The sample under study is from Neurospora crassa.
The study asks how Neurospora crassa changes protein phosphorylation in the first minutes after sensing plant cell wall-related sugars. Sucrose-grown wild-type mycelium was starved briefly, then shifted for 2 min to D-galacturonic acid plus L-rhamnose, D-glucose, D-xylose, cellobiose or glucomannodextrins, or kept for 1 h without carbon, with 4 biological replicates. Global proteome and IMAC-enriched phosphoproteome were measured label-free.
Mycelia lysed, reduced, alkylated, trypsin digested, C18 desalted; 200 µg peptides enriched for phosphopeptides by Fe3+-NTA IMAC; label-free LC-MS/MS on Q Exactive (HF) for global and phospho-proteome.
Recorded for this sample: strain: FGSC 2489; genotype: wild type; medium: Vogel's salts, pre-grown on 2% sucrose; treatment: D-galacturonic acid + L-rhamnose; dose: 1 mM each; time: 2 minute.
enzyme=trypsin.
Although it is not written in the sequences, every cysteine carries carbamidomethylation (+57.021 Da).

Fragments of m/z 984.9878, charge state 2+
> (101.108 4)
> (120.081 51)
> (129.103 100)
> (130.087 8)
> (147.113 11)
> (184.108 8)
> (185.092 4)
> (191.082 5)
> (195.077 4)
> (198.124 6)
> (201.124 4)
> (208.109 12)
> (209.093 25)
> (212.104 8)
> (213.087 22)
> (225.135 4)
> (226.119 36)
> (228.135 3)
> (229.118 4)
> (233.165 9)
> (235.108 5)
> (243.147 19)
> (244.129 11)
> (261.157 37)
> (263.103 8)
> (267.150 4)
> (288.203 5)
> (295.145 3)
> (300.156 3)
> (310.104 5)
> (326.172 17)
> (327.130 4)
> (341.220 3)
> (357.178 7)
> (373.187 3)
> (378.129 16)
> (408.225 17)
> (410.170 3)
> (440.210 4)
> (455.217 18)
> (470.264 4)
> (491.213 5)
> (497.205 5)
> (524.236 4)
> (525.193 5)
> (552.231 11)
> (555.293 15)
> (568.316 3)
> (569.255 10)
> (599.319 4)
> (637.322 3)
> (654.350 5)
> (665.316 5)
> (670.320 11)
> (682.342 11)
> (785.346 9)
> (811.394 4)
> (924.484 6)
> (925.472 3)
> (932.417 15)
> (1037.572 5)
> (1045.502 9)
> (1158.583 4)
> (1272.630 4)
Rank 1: KNPDLENLLFDDFFNK, very high, 99%
Bonds covered: 12 of 15 | Protein match: 6-phosphogluconate dehydrogenase, decarboxylating (ppm-2, Q7SFZ4) | Position in protein: 384-399 | Organism: Neurospora crassa | Measured neutral mass: 1967.961 Da
Matched peaks: a1 101.108 | F immonium 120.081 | y1-H2O 129.103 | y1-NH3 130.087 | y1 147.113 | int(NP-CO) 184.108 | int(PD-CO) 185.092 | int(DL-CO) 201.124 | int(NP) 212.104 | int(PD) 213.087 | b2-H2O 225.135 | b2-NH3 226.119 | int(NL) 228.135 | int(DL) 229.118 | int(FD-CO) 235.108 | b2 243.147 | y2-NH3 244.129 | y2 261.157 | int(FD) 263.103 | int(FF-CO) 267.150 | int(FF) 295.145 | int(PDL) 326.172 | int(NPD) 327.130 | int(NLL) 341.220 | int(LEN) 357.178 | int(FDD) 378.129 | y3 408.225 | int(DFF) 410.170 | int(PDLE) 455.217 | int(LENL) 470.264 | int(LFDD) 491.213 | y4 555.293 | b5 568.316 | int(PDLEN) 569.255 | y5 670.320 | int(PDLENL) 682.342 | y6 785.346 | b7 811.394 | b8 924.484 | y7 932.417 | b9 1037.572 | y8 1045.502 | y9 1158.583 | y10 1272.630